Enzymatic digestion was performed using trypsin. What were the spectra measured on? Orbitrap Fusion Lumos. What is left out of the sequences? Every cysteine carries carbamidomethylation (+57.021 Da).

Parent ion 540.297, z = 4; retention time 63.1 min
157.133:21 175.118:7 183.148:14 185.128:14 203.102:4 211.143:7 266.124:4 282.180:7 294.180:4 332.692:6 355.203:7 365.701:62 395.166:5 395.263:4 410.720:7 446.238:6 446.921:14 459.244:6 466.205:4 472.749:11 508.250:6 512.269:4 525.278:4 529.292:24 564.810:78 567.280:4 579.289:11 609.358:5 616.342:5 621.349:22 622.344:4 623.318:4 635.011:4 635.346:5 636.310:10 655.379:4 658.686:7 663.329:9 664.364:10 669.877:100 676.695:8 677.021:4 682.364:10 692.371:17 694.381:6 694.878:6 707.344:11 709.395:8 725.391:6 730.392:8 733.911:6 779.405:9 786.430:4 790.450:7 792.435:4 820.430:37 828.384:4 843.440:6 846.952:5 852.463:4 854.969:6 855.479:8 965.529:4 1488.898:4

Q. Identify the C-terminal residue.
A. R (arginine).

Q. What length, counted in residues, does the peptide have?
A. 20 amino acid residues.

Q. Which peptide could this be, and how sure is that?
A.
1. LAAGHELQPLAIVDQRPSSR (firm)

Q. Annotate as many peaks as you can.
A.
| m/z | ion |
|---|---|
| 175.118 | y1 |
| 446.238 | y4 |
| 730.392 | y6 |
| 365.701 | y6^2 |
| 472.749 | y8^2 |
| 529.292 | y9^2 |
| 564.810 | y10^2 |
| 621.349 | y11^2 |
| 669.877 | y12^2 |
| 446.921 | y12^3 |
| 733.911 | y13^2 |
| 790.450 | y14^2 |
| 854.969 | y15^2 |
| 635.011 | y17^3 |
| 658.686 | y18^3 |
| 682.364 | y19^3 |
| 185.128 | b2 |
| 579.289 | b6 |
| 692.371 | b7 |
| 820.430 | b8 |
| 410.720 | b8^2 |
| 459.244 | b9^2 |
| 828.384 | y7-NH3 |
| 725.391 | y13-NH3^2 |
| 157.133 | a2 |
| 792.435 | a8 |
| 183.148 | int(PL-CO) |
| 211.143 | int(PL) |
| 266.124 | int(AGH) |
| 282.180 | int(PLA) |
| 395.166 | int(AGHE) |
| 395.263 | int(PLAI) |
| 508.250 | int(HELQ) |
| 609.358 | int(PLAIVD) |
| 635.346 | y17^3 isotope |

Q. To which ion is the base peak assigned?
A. m/z 669.877: y12^2, the last 12 residues (PLAIVDQRPSSR), charge 2+.

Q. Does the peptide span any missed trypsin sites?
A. None present.

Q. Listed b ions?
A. b2, b6, b7, b8 and b9.